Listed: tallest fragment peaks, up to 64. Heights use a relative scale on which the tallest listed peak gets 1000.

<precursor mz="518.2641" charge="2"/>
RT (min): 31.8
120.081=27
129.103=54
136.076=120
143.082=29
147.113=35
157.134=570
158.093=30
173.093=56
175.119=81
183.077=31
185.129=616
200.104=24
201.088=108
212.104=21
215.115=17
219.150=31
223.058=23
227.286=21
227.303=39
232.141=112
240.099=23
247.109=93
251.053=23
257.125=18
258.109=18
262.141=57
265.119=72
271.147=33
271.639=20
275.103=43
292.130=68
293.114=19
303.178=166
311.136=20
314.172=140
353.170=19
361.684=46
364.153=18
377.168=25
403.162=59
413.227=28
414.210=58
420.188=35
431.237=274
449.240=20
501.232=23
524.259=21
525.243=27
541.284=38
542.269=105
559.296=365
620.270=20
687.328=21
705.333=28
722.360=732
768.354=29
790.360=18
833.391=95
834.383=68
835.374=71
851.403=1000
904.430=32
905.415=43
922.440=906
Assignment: IAEYQQAGR, 99%
Modifications: none
Elemental formula: C44H70N14O15
Calculated monoisotopic mass: 1034.5145 Da
Bond coverage: 8 of 8
Measured neutral mass: 1034.514 Da
Order taken from the database: none
Annotated peaks:
136.076 immonium Y
157.134 a2
158.093 y1-NH3
173.093 internal AE-CO
175.119 y1
183.077 internal AE-H2O
185.129 b2
200.104 internal QA
201.088 internal AE
215.115 y2-NH3
232.141 y2
257.125 internal QQ
265.119 internal EY-CO
271.639 y5-NH3 2+
275.103 internal EY-H2O
292.130 internal YQ
293.114 internal EY
303.178 y3
314.172 b3
353.170 y6-NH3 2+
361.684 y6 2+
364.153 internal AEY
413.227 y4-H2O
414.210 y4-NH3
420.188 internal YQQ
431.237 y4
542.269 y5-NH3
559.296 y5
705.333 y6-NH3
722.360 y6
833.391 y7-H2O
834.383 y7-NH3
851.403 y7
904.430 y8-H2O
905.415 y8-NH3
922.440 y8

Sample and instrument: The sample comes from Arabidopsis thaliana. Experimental condition: strain: Col-0; material: seedlings, 7-day-old; extract: streptavidin pull-down of biotinylated proteins, on-bead trypsin digest. The digestion used trypsin. Spectra were recorded on Orbitrap Exploris 480 using HCD fragmentation.